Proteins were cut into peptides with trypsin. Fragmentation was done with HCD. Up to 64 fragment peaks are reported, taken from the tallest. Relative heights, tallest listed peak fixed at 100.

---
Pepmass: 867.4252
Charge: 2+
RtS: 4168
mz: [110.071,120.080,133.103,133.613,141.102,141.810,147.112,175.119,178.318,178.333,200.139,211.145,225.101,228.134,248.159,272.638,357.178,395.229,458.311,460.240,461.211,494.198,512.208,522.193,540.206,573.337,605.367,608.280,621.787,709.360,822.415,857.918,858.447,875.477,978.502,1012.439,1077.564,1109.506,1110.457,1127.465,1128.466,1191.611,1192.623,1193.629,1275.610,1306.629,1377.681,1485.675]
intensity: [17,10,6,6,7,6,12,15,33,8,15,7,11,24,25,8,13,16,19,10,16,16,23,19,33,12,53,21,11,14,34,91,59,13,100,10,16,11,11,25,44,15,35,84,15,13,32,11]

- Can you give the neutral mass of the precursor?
  1732.836 Da = 2 × (m/z − 1.00728).

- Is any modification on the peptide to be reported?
  Modifications to report: none.

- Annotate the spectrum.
  120.08 (imm(F)); 175.12 (y1); 200.14 (a2); 228.13 (b2); 357.18 (b3); 461.21 (y4); 608.28 (y5); 822.42 (y7); 978.50 (y9); 1077.56 (y10); 1191.61 (y11); 1306.63 (y12); 1377.68 (y13)

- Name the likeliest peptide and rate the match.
  - NLEADNVGVTIFGNDR	very high

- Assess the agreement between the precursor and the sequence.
  Error in ppm: -1.3 (calculated m/z 867.4263).

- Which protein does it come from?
  ATP synthase subunit alpha (Rt10032_c03g1679, A0A511KBE9, Rhodotorula toruloides), residues 91 to 106 (not unique: other genes encoding it, 3).

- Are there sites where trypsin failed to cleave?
  Zero.

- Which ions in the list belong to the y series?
  y1, y4, y5, y7, y9, y10, y11, y12 and y13.